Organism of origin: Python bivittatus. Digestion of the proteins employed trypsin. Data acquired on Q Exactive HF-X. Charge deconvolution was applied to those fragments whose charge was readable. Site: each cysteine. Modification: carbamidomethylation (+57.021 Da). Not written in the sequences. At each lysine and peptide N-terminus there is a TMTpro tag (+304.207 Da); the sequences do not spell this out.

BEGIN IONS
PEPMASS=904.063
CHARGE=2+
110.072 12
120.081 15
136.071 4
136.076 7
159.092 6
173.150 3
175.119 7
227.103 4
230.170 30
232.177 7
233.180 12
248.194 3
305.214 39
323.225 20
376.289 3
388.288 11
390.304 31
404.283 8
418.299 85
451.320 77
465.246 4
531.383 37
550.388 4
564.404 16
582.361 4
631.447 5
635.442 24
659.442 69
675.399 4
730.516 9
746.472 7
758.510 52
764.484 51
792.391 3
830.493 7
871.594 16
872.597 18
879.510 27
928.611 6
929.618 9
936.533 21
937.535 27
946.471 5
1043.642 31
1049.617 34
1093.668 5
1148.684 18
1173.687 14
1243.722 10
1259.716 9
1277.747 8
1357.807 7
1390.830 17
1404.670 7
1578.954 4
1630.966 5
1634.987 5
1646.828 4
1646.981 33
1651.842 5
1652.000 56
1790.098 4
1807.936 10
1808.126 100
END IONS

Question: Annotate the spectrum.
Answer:
451.32 → y1
564.40 → y2
635.44 → y3
764.48 → y4
879.51 → y5
936.53 → y6
1049.62 → y7
1148.68 → y8
418.30 → b1
531.38 → b2
659.44 → b3
758.51 → b4
871.59 → b5
928.61 → b6
1043.64 → b7
1243.72 → b9
746.47 → y4-18
1259.72 → y9-17
390.30 → a1
631.45 → a3
730.52 → a4
305.21 → whole tag

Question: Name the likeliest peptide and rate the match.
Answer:
1. ILQVLGN[+0.9840]EALK	0.99